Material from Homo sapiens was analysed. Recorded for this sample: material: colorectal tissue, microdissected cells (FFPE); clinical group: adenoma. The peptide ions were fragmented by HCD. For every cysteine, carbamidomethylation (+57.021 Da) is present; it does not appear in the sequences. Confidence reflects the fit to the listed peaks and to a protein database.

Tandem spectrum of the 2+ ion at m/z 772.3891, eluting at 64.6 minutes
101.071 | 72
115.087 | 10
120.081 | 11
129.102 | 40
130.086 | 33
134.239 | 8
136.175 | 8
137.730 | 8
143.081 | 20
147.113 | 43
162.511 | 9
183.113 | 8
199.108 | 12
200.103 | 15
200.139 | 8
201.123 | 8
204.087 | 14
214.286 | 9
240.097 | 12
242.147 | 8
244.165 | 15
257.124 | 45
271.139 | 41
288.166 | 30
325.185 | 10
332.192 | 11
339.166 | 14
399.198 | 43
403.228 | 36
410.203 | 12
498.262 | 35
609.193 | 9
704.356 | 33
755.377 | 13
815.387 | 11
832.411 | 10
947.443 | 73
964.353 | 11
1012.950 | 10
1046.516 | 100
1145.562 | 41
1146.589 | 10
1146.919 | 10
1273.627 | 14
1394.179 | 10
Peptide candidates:
1. AAQQVVDQATEAGQK (0.99)
Error: -0.1 ppm; Share of listed intensity explained: 72%; Protein: Adipogenesis regulatory factor (ADIRF, Q15847); Position in protein: 27-41; Species: Homo sapiens; Measured neutral mass: 1542.764 Da; Stretches of unproven order: A9-E11, G13-Q14
Fragment annotation:
- y10, 1046.516
- y9, 947.443
- Imm-Q, 101.071
- QQ internal, 257.124
- b4, 399.198
- y1, 147.113
- b3, 271.139
- y11, 1145.562
- y1-18, 129.102
- y4, 403.228
- b5, 498.262
- y1-17, 130.086
- y7, 704.356
- b2, 143.081
- AQ internal, 200.103
- y12, 1273.627
- y3, 332.192
- y8-17, 815.387
- a2, 115.087
- y8, 832.411